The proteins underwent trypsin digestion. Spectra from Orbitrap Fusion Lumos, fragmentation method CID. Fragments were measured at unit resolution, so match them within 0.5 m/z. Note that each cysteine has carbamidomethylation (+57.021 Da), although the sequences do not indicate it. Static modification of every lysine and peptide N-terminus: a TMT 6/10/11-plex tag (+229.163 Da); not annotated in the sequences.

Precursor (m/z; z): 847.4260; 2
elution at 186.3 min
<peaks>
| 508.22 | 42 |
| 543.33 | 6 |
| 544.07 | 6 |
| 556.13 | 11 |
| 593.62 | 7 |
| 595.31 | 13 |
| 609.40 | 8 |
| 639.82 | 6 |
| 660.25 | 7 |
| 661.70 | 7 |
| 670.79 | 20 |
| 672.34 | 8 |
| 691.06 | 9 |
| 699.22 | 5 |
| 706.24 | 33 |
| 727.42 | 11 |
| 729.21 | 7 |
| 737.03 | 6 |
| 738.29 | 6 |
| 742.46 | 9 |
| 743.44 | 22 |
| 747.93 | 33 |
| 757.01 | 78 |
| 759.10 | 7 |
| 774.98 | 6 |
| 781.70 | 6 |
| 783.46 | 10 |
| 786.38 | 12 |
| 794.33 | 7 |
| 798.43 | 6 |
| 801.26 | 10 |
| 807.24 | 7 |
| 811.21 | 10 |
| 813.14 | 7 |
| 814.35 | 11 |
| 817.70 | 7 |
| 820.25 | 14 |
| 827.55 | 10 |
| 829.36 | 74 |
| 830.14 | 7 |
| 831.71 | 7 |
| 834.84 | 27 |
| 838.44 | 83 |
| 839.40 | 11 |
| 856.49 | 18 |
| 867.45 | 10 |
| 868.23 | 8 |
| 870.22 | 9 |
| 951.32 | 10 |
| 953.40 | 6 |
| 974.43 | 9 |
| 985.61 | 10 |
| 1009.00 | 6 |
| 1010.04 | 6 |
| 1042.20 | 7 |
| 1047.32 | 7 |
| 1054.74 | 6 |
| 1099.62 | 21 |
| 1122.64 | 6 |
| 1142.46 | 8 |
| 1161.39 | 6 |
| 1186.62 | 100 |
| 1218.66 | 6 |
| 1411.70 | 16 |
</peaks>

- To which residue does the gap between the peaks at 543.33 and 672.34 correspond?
  The peaks are 129.01 apart, matching glutamate (E) with residue mass 129.04.

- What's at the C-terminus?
  Tyrosine, Y.

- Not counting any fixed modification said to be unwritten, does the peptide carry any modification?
  Nope.

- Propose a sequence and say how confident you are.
  1. VDVEALENSPGATY, firm, 99%

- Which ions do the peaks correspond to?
  1186.62: b9, 508.22: y5, 743.44: b5, 1099.62: b8, 856.49: b6, 1411.70: b12, 595.31: y6, 951.32: y9, 985.61: b7, 672.34: b4, 543.33: b3

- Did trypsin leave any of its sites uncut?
  No, none.

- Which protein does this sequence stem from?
  Signal recognition particle subunit SRP72 (rCG_57035, A6JCW4), residues 535 to 548 (not unique: other genes encoding it, 2).

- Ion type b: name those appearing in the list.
  b3, b4, b5, b6, b7, b8, b9 and b12.